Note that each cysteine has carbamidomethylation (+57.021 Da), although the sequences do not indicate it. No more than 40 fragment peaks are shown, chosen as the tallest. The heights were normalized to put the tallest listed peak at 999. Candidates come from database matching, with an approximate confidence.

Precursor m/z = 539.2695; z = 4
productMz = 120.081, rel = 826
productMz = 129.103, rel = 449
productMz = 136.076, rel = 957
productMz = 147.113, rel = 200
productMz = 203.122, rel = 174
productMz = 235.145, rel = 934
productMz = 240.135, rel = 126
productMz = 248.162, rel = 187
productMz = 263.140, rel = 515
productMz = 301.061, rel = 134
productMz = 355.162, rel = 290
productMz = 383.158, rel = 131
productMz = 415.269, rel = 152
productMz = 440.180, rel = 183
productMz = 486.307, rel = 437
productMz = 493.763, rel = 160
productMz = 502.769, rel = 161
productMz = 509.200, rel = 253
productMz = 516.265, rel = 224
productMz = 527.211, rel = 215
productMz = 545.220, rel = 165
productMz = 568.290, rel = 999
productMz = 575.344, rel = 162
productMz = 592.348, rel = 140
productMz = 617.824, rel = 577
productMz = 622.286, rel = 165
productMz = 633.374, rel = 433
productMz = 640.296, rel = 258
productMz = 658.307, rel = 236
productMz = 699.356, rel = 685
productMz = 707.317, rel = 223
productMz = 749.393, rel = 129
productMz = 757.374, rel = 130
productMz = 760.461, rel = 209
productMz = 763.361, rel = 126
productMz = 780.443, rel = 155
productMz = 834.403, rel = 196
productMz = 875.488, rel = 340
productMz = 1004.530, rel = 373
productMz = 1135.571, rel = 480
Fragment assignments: 147.113 is y1 +K; 248.162 is y2 +T; 575.344 is y5 +VEV; 760.461 is y7 +GK; 875.488 is y8 +D; 1004.530 is y9 +E; 502.769 is y9(2+); 1135.571 is y10 +M; 568.290 is y10(2+); 617.824 is y11(2+) +V; 699.356 is y12(2+) +Y; 545.220 is b6; 658.307 is b7 +L; 757.374 is b8 +V; 129.103 is y1-18; 493.763 is y9-18(2+); 383.158 is b4-18; 440.180 is b5-18; 527.211 is b6-18; 640.296 is b7-18; 235.145 is int VY-28; 263.140 is int VY; 136.076 is Y immonium
Plausible peptides:
1. EGDVGSLVYVMEDGKVEVTK	90%
PTMs: none; Molecular formula: C93H152N22O34S; Theoretical neutral mass: 2153.0562 Da; Intensity explained: 68%; Taxon: Homo sapiens; Stretches of unproven order: E1-S6, G14-K15, V16-V18

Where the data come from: The sample was obtained from Homo sapiens. Enzyme used for proteolysis: trypsin. These are HCD spectra.